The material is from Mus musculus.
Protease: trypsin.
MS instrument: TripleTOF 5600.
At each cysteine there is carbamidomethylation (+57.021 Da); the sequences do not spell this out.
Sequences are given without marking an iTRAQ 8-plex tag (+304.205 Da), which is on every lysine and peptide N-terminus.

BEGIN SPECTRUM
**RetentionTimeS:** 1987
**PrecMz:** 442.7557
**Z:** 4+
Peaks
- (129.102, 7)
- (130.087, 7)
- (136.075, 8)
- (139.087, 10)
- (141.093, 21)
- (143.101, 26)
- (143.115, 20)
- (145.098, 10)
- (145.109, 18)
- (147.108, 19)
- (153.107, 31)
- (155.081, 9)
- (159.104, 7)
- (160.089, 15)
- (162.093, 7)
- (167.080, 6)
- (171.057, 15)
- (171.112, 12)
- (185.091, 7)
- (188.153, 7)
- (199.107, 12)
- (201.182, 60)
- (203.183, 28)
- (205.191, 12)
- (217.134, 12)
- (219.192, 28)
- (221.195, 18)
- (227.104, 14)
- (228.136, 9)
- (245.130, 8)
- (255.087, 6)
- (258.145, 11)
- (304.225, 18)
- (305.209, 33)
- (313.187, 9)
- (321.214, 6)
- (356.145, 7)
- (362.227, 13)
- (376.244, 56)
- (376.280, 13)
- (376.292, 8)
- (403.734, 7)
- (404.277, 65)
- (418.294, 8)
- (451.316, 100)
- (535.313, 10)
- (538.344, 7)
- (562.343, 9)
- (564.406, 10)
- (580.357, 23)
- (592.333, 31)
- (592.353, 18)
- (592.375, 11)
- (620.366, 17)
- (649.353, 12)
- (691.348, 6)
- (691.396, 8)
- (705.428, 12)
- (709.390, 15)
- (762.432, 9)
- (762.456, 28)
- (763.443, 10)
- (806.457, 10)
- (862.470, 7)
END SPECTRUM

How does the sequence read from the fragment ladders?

From precursor m/z 442.7557 and charge 4+, the neutral mass comes to 1766.994 Da.

Here is the y series, read from the C-terminus and starting from water plus a proton (19.018):
y1 451.316: +432.298 = K(+304.21)
y2 580.357: +129.041 = E
y3 709.390: +129.033 = E
y4 806.457: +97.067 = P
MH+ - last y ion: 961.54 = an unassigned stretch

Start at 1.007 (a proton) and follow the b series from the N-terminus:
b1 404.277: +403.270 = V with the terminal +304.21
b2 535.313: +131.036 = M
b3 592.353: +57.040 = G
b4 705.428: +113.075 = L/I
b5 762.456: +57.028 = G

The complement of y 806.457 lies 200.10 from b 762.456: a gap that may be A + E (this step gives no order)

The steps fix VMGLG<gap 200.10>PEEK, where a mass stands for residues that they leave open. Read L as L or I.

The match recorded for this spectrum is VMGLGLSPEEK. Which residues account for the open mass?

The gap of 200.10 is LS, calculated 200.116.
The whole peptide comes to 1767.006 Da, against 1766.994 measured.

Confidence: high, 99%
Peak labels: 451.316 y1 | 580.357 y2 | 709.390 y3 | 806.457 y4 | 403.734 y4^2 | 404.277 b1 | 535.313 b2 | 592.353 b3 | 705.428 b4 | 762.456 b5 | 562.343 y2-H2O | 691.396 y3-H2O | 376.292 a1 | 258.145 internal GLS | 356.145 internal PEE